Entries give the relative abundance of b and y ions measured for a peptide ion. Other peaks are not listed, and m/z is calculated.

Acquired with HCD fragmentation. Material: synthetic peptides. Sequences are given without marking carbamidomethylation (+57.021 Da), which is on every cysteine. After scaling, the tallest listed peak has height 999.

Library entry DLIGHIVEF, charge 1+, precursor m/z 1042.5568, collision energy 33
229.118 = 37 b2,
295.129 = 15 y2,
342.202 = 23 b3,
536.283 = 999 b5,
644.340 = 65 y5,
649.367 = 507 b6,
701.362 = 72 y6,
748.435 = 230 b7,
877.478 = 146 b8

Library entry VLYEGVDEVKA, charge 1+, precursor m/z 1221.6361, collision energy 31
213.160 = 507 b2,
218.150 = 999 y2,
376.223 = 412 b3,
446.261 = 381 y4,
561.288 = 856 y5,
562.287 = 726 b5,
661.356 = 745 b6,
717.378 = 850 y7,
776.383 = 509 b7,
905.425 = 735 b8,
1009.484 = 387 y9

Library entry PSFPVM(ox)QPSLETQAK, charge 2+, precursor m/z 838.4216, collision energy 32
147.113 = 248 y1,
185.092 = 344 b2,
218.150 = 209 y2,
332.160 = 123 b3,
346.208 = 158 y3,
429.213 = 93 b4,
447.256 = 179 y4,
528.282 = 78 b5,
672.845 = 571 y12^2,
746.379 = 343 y13^2,
803.376 = 133 b7,
873.468 = 999 y8,
1001.526 = 152 y9,
1148.562 = 202 y10,
1344.683 = 341 y12

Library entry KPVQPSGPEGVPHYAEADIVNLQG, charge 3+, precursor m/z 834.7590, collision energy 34
204.098 = 132 y2,
226.155 = 47 b2,
317.182 = 37 y3,
325.223 = 52 b3,
453.282 = 66 b4,
637.367 = 41 b6,
655.846 = 99 b13^2,
737.378 = 85 b14^2,
772.896 = 80 b15^2,
837.418 = 145 b16^2,
872.936 = 77 b17^2,
930.450 = 999 b18^2,
986.992 = 260 b19^2,
1036.526 = 79 b20^2,
1076.573 = 332 b11,
1093.547 = 99 b21^2,
1310.685 = 40 b13

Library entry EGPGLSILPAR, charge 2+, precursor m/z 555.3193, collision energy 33
175.119 = 199 y1,
187.071 = 73 b2,
246.156 = 31 y2,
284.124 = 20 b3,
285.192 = 20 y5^2,
341.146 = 41 b4,
343.209 = 506 y3,
454.230 = 77 b5,
456.293 = 375 y4,
462.287 = 501 y9^2,
490.798 = 45 y10^2,
541.262 = 14 b6,
569.377 = 280 y5,
656.409 = 999 y6,
769.493 = 141 y7,
826.515 = 170 y8,
923.567 = 36 y9